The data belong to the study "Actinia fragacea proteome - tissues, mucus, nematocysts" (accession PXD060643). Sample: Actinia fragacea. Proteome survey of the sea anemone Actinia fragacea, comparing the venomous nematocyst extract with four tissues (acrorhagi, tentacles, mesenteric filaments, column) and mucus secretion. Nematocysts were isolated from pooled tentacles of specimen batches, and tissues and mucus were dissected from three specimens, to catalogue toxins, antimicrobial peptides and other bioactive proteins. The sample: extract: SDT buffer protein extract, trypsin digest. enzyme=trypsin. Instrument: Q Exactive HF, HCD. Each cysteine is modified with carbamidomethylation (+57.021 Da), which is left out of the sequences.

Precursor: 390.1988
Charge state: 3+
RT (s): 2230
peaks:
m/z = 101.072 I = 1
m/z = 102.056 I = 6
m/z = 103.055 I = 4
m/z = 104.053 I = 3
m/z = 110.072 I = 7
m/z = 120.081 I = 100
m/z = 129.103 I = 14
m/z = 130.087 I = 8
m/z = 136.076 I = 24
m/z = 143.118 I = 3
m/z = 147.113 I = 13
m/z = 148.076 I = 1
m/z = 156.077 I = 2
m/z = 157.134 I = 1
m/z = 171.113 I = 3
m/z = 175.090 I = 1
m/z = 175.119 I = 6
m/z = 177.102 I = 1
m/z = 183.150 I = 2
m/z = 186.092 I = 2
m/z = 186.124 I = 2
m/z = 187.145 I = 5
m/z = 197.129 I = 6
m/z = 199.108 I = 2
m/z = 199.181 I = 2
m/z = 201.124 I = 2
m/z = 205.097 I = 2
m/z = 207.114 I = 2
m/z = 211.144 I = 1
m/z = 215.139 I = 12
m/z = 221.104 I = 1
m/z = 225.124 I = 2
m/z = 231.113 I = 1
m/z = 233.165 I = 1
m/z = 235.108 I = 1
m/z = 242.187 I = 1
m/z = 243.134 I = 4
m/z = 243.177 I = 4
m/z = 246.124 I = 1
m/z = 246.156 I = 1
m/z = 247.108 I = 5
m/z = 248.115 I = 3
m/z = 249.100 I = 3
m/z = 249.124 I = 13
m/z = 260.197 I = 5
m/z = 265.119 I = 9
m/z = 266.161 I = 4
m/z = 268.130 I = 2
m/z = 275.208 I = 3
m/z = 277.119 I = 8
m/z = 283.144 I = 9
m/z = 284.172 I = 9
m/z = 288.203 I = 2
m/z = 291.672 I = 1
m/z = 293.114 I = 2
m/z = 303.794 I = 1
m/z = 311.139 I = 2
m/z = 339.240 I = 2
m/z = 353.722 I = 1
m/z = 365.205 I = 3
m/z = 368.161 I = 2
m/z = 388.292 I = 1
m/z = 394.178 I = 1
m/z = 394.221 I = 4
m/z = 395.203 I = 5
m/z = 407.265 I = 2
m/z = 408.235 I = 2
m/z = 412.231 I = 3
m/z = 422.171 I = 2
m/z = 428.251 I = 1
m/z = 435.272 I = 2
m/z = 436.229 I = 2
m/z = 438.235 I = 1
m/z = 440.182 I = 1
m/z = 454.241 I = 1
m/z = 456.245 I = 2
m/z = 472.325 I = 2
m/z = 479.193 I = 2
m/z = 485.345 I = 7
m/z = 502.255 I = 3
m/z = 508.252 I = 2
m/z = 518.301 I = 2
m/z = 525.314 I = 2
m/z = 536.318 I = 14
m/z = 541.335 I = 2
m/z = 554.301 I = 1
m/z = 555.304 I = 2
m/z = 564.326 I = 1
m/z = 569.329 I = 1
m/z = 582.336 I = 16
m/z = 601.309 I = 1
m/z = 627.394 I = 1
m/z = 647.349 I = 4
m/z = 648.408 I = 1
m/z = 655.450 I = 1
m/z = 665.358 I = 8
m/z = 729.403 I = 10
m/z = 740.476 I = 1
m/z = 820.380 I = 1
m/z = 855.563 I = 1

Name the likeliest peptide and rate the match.
FEYFGIQHK
Confidence: almost certain

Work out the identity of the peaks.
101.072	imm(Q)
102.056	imm(E)
110.072	imm(H)
120.081	imm(F)
129.103	y1-H2O
130.087	y1-NH3
136.076	imm(Y)
143.118	GI-CO internal
147.113	y1
171.113	GI internal
177.102	FG-CO internal
205.097	FG internal
249.124	a2
265.119	EY-CO internal
266.161	y2-H2O
277.119	b2
283.144	YF-CO internal
284.172	y2
291.672	y5 2+
293.114	EY internal
311.139	YF internal
365.205	y6 2+
368.161	YFG internal
394.221	y3-H2O
395.203	y3-NH3
412.231	y3
422.171	b3-H2O
436.229	GIQH internal
440.182	b3
502.255	y8-H2O 2+
525.314	y4
582.336	y5
729.403	y6

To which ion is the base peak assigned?
m/z 120.081, ion imm(F), the immonium ion of phenylalanine.

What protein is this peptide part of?
Uncharacterized protein LOC116305510 (LOC116305510, A0A6P8IZY8, Actinia tenebrosa), residues 193 to 201; the same sequence is also encoded elsewhere (other genes: 2).